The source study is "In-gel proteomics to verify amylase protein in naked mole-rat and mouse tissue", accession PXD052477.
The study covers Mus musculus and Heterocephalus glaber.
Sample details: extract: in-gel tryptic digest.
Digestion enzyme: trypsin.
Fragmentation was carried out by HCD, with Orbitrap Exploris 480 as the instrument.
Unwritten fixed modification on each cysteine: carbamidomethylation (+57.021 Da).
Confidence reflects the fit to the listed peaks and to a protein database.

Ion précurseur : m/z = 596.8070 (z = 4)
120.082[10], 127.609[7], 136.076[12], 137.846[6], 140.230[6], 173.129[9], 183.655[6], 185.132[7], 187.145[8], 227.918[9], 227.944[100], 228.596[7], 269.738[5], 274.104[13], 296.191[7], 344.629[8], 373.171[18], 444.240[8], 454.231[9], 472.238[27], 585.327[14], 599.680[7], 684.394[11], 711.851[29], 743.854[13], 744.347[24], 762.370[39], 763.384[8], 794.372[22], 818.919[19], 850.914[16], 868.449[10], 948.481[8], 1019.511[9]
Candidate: TGDVVIVLTGW[+3.9949]RPGSGFTNTM[+15.9949]R
Chance of being right: 25%
Close rivals: TGDVVIVLTGW[+3.9949]RP[+15.9949]GSGFTNTMR (confidence 5%)
The fragments leave the site open.
Peak assignments, assuming the first: {"743.854": "y13++", "794.372": "y14++", "850.914": "y15++", "274.104": "b3+", "373.171": "b4+", "472.238": "b5+", "585.327": "b6+", "684.394": "b7+", "711.851": "y13-CH4SO++", "762.370": "y14-CH4SO++", "818.919": "y15-CH4SO++", "948.481": "y17-NH3++", "454.231": "b5-H2O+", "120.082": "F immonium"}